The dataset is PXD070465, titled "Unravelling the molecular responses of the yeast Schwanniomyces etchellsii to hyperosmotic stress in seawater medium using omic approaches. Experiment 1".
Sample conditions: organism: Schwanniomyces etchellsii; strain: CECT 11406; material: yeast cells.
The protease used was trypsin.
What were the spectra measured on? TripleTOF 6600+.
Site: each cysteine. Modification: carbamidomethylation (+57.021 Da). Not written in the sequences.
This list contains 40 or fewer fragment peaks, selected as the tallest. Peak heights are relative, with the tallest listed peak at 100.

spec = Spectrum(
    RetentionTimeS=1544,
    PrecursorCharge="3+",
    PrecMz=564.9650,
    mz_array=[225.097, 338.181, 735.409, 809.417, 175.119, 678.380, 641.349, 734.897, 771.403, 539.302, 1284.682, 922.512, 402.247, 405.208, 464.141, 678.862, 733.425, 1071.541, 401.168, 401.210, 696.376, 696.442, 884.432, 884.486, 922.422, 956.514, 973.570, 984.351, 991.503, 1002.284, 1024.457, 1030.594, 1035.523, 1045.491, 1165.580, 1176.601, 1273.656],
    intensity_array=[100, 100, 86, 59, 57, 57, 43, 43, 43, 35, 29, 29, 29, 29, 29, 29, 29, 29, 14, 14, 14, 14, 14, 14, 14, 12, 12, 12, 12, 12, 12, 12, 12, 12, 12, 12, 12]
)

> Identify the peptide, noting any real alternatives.
SHLATLDAIMTHLNR, 99%

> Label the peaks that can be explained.
225.10: b2; 338.18: b3; 809.42: b8; 175.12: y1; 734.90: y13^2+; 771.40: y6; 539.30: y4; 1284.68: y11; 922.51: b9; 402.25: y3; 405.21: b8^2+; 884.49: y7; 1035.52: b10-H2O; 1273.66: b12-H2O